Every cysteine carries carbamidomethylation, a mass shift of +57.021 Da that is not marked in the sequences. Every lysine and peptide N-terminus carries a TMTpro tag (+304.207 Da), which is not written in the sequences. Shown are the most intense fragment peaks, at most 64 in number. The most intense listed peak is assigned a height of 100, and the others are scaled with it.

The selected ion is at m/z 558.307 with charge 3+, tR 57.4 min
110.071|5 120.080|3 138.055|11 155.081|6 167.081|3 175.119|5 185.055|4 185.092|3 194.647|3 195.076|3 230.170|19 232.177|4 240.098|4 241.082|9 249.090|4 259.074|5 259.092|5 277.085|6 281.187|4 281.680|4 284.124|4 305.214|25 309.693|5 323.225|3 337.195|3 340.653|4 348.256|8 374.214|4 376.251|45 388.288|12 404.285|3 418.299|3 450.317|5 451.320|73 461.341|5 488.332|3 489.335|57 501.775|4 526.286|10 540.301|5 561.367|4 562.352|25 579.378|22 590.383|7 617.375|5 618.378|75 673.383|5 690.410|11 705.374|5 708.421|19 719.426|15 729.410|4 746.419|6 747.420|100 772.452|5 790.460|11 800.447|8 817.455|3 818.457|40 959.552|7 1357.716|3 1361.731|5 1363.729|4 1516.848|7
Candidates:
  ALEEAM[Oxidation]EQK, probability 0.99
Formula: C59[13C]14H123N13[15N]4O24S; Calculated mass: 1671.8999 Da; Matched intensity: 75%; From protein: Myosin-9 (Myh9, Q8VDD5); Protein positions: 1484-1492; Precursor neutral mass: 1671.899 Da; Residues whose order the peaks leave open: none
Fragment ions: 451.320 y_1, 579.378 y_2, 708.421 y_3, 376.251 b_1, 489.335 b_2, 618.378 b_3, 747.420 b_4, 818.457 b_5, 561.367 y_2-H2O, 562.352 y_2-NH3, 281.680 y_2-NH3++, 690.410 y_3-H2O, 729.410 b_4-H2O, 800.447 b_5-H2O, 348.256 a_1, 461.341 a_2, 590.383 a_3, 719.426 a_4, 790.460 a_5, 241.082 EE-H2O internal, 249.090 M[Oxidation]E-CO internal, 259.074 M[Oxidation]E-H2O internal, 259.092 EE internal, 277.085 M[Oxidation]E internal, 305.214 whole tag

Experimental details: The material is from Mus musculus. The sample: material: chondrocytes; extract: total protein (unenriched); fraction: 06. Peptides were generated by digestion with trypsin. The instrument in this experiment was Orbitrap Fusion Lumos.